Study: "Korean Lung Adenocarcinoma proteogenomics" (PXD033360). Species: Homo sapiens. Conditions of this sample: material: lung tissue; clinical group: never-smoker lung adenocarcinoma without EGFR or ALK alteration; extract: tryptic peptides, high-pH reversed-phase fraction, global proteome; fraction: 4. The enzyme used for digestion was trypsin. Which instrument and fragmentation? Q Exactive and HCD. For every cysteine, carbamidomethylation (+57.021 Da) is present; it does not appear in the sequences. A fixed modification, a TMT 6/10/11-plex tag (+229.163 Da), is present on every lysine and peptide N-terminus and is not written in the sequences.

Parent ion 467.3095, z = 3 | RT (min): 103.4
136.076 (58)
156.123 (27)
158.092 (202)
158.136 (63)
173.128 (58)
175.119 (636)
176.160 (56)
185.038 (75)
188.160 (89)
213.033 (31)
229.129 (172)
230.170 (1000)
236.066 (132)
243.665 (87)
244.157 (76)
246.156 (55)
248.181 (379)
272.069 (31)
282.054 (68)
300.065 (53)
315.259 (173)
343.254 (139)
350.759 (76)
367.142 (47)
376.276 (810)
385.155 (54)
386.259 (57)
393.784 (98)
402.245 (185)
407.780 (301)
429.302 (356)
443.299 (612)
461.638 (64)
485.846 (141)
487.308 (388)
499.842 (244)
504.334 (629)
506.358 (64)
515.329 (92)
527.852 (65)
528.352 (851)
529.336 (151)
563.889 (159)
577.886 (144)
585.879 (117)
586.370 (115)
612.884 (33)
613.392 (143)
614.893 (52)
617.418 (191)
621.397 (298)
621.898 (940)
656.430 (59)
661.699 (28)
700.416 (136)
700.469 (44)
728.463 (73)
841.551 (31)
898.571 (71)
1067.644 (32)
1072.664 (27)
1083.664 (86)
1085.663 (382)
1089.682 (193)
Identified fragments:
y1-NH3	158.092
y1	175.119
y2-NH3	229.129
tag ion	230.170
y2	246.156
a1	315.259
b1	343.254
b2++	350.759
y4	402.245
b3++	407.780
b4++	443.299
p-NH3+++	461.638
b5++	499.842
y5	515.329
b6++	528.352
y8++	529.336
b7++	577.886
y6	586.370
internal KNAI	656.430
y7	700.416
Candidate: IKNAIGVAR 0.99
Modifications: only the fixed ones; Formula: C57[13C]8H116N16[15N]2O15; Calculated monoisotopic mass: 1398.9077 Da; Error: -0.7 ppm; From protein: N(4)-(beta-N-acetylglucosaminyl)-L-asparaginase (AGA, P20933); Observed mass: 1398.907 Da